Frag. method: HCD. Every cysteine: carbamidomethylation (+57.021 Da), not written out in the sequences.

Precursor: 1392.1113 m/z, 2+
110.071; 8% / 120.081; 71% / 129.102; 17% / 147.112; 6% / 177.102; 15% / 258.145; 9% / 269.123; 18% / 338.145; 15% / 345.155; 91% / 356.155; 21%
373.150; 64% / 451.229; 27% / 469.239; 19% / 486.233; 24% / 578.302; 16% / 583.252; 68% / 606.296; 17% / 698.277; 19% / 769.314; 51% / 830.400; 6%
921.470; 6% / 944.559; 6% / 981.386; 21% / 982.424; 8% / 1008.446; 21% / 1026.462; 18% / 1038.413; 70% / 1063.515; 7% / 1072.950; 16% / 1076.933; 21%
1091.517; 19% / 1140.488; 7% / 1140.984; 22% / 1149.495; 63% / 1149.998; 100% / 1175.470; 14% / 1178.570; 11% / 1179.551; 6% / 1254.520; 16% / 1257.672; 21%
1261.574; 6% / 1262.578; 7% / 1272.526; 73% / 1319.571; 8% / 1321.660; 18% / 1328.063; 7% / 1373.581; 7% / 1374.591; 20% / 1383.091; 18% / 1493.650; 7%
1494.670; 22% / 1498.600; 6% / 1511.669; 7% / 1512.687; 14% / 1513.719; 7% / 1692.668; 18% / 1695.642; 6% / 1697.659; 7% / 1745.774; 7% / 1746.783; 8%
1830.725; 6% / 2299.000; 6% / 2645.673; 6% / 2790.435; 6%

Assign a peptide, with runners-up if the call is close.
[-17.0265]-QGGFLPGGGSLHSTMTPHGPDADCFEK - secure, 99%

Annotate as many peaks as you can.
1150.00 y22++ M+1; 345.16 a4; 1272.53 y11; 120.08 imm. F; 1038.41 y9; 583.25 y4; 373.15 b4; 1149.50 y22++; 769.31 y6; 486.23 b5; 1494.67 b16-NH3; 1140.98 y22-NH3++; 981.39 y8; 356.16 int PGGGS; 698.28 y5; 1091.52 b12; 469.24 int PGGGSL; 1383.09 p-H2O++; 269.12 int PGGG; 1692.67 y15; 129.10 y1-H2O; 1254.52 b25++; 1175.47 y10; 1178.57 b13; 258.15 y2-H2O; 1746.78 b18 M+1; 110.07 imm. H; 1493.65 b16-H2O; 1262.58 b14-NH3; 1140.49 y22-H2O++; 1373.58 y12; 1511.67 b16; 1745.77 b18; 1328.06 y26-NH3++; 1261.57 b14-H2O; 147.11 y1